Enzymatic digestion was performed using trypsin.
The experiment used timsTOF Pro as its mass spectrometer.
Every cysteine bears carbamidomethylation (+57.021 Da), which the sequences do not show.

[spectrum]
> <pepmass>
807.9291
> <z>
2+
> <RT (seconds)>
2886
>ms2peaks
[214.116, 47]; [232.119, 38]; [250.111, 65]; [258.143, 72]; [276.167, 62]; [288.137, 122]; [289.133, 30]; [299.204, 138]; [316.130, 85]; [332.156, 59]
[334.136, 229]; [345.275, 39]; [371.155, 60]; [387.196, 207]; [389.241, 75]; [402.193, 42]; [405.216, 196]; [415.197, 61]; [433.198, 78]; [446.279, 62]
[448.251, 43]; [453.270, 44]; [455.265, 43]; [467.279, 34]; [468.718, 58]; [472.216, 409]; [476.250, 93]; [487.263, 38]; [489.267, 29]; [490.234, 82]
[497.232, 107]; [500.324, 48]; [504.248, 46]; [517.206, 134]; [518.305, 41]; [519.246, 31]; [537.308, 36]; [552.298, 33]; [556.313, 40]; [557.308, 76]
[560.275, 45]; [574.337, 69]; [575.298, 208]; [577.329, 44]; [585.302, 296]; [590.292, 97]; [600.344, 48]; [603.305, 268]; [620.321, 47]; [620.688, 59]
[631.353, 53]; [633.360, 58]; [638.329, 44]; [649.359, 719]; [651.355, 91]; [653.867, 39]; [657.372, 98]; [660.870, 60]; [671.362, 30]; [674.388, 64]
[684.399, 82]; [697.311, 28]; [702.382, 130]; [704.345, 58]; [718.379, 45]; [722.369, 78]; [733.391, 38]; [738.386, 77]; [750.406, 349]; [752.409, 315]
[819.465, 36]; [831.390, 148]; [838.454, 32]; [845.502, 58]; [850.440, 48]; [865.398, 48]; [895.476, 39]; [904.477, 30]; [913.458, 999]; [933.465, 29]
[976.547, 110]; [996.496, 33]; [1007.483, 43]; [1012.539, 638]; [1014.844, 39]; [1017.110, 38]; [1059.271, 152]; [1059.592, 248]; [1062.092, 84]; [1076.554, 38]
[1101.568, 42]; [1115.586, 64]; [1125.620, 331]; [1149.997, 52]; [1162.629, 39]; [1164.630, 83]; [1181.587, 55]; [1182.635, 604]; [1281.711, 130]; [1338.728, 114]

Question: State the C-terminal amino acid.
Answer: Lysine, written K.

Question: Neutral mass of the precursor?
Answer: 1613.844 Da; that is (m/z − 1.00728) times 2.

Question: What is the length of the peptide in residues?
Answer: 14 residues long.

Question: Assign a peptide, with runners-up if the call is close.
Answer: EFGVGLVYTPYLEK (99%)

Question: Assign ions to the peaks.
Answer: y(2)-H2O = 258.143 | b(3)-H2O = 316.130 | b(3) = 334.136 | y(3) = 389.241 | b(4)-H2O = 415.197 | b(5)-H2O = 472.216 | b(5) = 490.234 | y(4) = 552.298 | b(6)-H2O = 585.302 | b(6) = 603.305 | y(5)-H2O = 631.353 | y(5) = 649.359 | y(12)-H2O 2+ = 660.870 | a(7) = 674.388 | b(7) = 702.382 | y(6)-NH3 = 733.391 | y(6) = 750.406 | y(7) = 913.458 | y(8) = 1012.539 | y(9) = 1125.620 | y(10)-H2O = 1164.630 | y(10) = 1182.635 | y(11) = 1281.711 | y(12) = 1338.728

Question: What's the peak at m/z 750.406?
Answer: That peak, m/z 750.406, is y(6): the last 6 residues (TPYLEK), charge 1+.

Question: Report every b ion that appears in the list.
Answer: b3, b5, b6 and b7.